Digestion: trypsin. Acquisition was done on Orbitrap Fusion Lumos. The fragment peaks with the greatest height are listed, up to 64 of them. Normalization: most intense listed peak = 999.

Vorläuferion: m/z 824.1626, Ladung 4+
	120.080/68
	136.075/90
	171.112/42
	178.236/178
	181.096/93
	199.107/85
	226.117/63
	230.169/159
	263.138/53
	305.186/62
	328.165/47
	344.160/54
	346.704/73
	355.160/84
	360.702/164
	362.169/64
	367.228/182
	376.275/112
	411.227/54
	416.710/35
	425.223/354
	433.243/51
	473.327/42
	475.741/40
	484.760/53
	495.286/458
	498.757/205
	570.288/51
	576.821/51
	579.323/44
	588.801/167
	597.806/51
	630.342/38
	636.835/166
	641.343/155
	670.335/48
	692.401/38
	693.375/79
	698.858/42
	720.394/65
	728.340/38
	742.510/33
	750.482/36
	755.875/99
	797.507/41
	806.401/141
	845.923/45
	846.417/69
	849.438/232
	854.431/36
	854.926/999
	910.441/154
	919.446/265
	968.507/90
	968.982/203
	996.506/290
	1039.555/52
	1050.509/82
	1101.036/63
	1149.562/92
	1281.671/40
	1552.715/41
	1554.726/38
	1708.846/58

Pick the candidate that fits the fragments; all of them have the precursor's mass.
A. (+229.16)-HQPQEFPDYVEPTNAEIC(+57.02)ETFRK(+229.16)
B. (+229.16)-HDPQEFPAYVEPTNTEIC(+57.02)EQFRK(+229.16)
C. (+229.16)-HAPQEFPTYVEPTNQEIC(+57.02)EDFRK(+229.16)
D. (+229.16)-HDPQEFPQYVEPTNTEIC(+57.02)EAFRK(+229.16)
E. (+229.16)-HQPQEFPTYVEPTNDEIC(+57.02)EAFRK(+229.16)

Selected: E, (+229.16)-HQPQEFPTYVEPTNDEIC(+57.02)EAFRK(+229.16). Match counts for b and y ions: 11 for A, 2 for B, 2 for C, 7 for D and 26 for E.

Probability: 99%
Peak annotations: 120.080 = F immonium, 136.075 = Y immonium, 171.112 = int. PT-28, 181.096 = int. PT-18, 199.107 = int. PT, 226.117 = int. QP, 230.169 = whole tag, 263.138 = int. YV, 344.160 = int. PTY-18, 355.160 = int. PQE, 360.702 = b4^2+, 362.169 = int. PTY, 367.228 = b1, 376.275 = y1, 416.710 = b5-17^2+, 425.223 = b5^2+, 495.286 = b2, 498.757 = b6^2+, 570.288 = y12^3+, 576.821 = y7^2+, 588.801 = b8-18^2+, 597.806 = b8^2+, 641.343 = y8^2+, 670.335 = b9-18^2+, 692.401 = a4, 698.858 = y9^2+, 720.394 = b4, 750.482 = y4, 755.875 = y10^2+, 806.401 = y11^2+, 845.923 = y12-18^2+, 846.417 = y12-17^2+, 849.438 = b5, 854.926 = y12^2+, 910.441 = y13-18^2+, 919.446 = y13^2+, 968.507 = a6, 968.982 = y14^2+, 996.506 = b6, 1039.555 = y6, 1050.509 = y15^2+, 1101.036 = y16^2+, 1149.562 = y17^2+, 1281.671 = y8, 1708.846 = y12